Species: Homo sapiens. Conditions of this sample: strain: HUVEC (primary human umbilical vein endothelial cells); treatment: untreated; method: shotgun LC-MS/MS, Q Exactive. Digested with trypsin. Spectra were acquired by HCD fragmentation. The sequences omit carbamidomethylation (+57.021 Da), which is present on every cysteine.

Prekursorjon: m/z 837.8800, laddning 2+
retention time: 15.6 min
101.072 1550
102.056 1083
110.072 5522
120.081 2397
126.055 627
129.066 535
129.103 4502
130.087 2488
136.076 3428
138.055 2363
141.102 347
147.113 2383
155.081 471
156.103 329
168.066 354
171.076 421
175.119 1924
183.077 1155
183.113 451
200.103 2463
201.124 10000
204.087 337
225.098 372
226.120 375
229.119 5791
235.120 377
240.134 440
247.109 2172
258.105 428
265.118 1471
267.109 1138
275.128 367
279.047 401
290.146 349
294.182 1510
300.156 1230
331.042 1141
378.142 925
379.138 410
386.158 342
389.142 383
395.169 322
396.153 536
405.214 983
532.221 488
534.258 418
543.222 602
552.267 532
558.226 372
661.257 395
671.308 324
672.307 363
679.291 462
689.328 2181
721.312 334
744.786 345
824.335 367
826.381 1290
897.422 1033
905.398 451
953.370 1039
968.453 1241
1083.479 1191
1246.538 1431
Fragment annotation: 147.113 [y1 +K] | 294.182 [y2 +F] | 552.267 [y4 +EE] | 689.328 [y5 +H] | 826.381 [y6 +H] | 897.422 [y7 +A] | 968.453 [y8 +A] | 1083.479 [y9 +D] | 1246.538 [y10 +Y] | 229.119 [b2 +DL] | 300.156 [b3 +A] | 129.103 [y1-H2O] | 130.087 [y1-NH3] | 405.214 [y3-H2O] | 534.258 [y4-H2O] | 671.308 [y5-H2O] | 672.307 [y5-NH3] | 679.291 [y11-NH3++] | 201.124 [a2] | 200.103 [int AQ] | 267.109 [int HE] | 275.128 [int HH] | 378.142 [int HEE-H2O] | 395.169 [int DAAH] | 396.153 [int HEE] | 543.222 [int HEEF] | 101.072 [Imm-Q] | 102.056 [Imm-E] | 110.072 [Imm-H] | 120.081 [Imm-F] | 136.076 [Imm-Y]
Interpretation: DLAQYDAAHHEEFK with an M+1 precursor [85%]
PTMs: none
Theoretical neutral mass: 1672.7481 Da
Intensity explained: 73%
Source protein: Nucleobindin-1 (NUCB1, Q02818)
Organism: Homo sapiens